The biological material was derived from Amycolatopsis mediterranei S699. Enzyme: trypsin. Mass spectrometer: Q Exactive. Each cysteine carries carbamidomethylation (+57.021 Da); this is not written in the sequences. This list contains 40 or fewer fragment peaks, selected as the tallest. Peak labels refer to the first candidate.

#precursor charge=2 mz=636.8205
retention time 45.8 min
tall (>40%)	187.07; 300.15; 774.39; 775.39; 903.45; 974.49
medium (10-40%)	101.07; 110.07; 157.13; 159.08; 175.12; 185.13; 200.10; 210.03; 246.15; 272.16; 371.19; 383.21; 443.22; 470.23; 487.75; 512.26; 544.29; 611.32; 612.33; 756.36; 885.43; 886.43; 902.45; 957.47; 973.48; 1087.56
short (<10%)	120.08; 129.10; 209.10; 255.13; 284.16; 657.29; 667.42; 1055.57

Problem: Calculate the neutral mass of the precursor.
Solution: M = (m/z − 1.00728) × 2 = 1271.626 Da.

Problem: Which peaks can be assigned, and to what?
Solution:
b3	300.15
b2	187.07
y6	774.39
y5	611.32
a2	159.08
y7	902.45
y8	973.48
y3	383.21
y4	512.26
y1	175.12
b4	371.19
int(AQ)	200.10
Imm-H	110.07
y2	246.15
a3	272.16
int(AL)	185.13
Imm-Q	101.07
int(AL-CO)	157.13
int(HA)	209.10

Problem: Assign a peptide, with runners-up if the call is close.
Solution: DALAQYVEHAR
Reliability: secure
Alternatives: none

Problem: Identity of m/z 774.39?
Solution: mz=774.39; ion=y6; description=the last 6 residues (YVEHAR), charge 1+

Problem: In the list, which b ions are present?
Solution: b2, b3 and b4.

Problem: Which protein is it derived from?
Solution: Lysyl tRNA synthetase-like protein (RAM_44810, A0A9R0UDX8), residues 45 to 55.

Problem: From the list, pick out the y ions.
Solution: y1, y2, y3, y4, y5, y6, y7 and y8.